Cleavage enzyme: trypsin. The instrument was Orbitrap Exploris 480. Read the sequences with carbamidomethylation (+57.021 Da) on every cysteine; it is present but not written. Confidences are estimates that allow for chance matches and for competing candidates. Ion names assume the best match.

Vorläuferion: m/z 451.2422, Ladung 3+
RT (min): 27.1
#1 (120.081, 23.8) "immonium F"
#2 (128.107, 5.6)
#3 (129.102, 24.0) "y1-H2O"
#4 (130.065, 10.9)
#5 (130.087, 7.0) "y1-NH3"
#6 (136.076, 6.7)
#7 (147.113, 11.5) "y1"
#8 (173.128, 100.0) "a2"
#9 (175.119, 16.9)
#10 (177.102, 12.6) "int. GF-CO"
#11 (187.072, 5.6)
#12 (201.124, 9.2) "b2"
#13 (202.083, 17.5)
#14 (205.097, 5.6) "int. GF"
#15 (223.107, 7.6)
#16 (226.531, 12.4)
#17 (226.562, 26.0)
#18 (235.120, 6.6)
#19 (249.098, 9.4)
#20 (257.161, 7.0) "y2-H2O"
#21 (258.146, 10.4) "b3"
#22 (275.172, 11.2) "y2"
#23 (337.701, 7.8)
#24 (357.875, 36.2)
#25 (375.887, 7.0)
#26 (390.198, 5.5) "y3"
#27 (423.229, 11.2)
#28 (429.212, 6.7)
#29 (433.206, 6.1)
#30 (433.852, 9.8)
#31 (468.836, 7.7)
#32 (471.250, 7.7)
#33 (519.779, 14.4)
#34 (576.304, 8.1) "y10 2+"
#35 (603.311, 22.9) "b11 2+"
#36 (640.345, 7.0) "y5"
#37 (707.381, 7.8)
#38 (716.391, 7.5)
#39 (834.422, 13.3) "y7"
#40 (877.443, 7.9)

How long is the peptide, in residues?
12 amino acid residues.

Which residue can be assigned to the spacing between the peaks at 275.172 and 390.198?
Gap of 115.026 observed, consistent with residue mass 115.027 for aspartate (D).

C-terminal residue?
Residue: lysine (K).

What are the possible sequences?
SIGFIGHHLDQK (0.99)

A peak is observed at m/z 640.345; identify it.
m/z 640.345 = y5; the last 5 residues (HLDQK), charge 1+.